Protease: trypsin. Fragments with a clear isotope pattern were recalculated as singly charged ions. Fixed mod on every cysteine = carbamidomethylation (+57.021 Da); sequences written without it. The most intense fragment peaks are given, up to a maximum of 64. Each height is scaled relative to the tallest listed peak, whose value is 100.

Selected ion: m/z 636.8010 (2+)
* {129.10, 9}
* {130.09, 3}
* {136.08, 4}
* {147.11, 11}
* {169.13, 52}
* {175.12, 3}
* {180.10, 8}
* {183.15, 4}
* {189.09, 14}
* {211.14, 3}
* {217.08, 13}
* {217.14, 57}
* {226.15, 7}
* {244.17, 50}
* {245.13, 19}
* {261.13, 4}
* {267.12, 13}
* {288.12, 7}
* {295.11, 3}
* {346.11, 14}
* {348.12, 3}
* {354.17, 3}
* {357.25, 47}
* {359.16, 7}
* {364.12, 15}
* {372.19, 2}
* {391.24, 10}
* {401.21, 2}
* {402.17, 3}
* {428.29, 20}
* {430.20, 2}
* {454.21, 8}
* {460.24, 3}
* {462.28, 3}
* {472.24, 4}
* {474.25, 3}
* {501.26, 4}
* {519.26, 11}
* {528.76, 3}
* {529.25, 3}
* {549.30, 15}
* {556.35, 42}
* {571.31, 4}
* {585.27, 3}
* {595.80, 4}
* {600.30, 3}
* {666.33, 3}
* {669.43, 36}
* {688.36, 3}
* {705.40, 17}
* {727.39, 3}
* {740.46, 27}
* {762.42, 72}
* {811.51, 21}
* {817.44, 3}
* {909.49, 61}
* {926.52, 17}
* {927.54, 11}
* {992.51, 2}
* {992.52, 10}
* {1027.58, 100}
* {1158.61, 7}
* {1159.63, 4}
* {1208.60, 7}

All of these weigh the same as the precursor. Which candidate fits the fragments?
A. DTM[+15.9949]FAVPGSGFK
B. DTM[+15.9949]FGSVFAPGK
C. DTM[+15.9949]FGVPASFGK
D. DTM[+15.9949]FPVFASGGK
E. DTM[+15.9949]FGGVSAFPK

Which one? E, DTM[+15.9949]FGGVSAFPK. Matched b and y ions per candidate: 6 for A, 7 for B, 7 for C, 6 for D and 11 for E.

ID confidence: confident, 99%
Fragment assignments: 129.10 (y1-18), 130.09 (y1-17), 147.11 (y1), 189.09 (a2), 217.08 (b2), 226.15 (y2-18), 244.17 (y2), 346.11 (b3-18), 364.12 (b3), 391.24 (y3), 462.28 (y4), 528.76 (y10^2), 549.30 (y5), 688.36 (y7-17), 705.40 (y7), 762.42 (y8), 909.49 (y9), 992.52 (y10-64)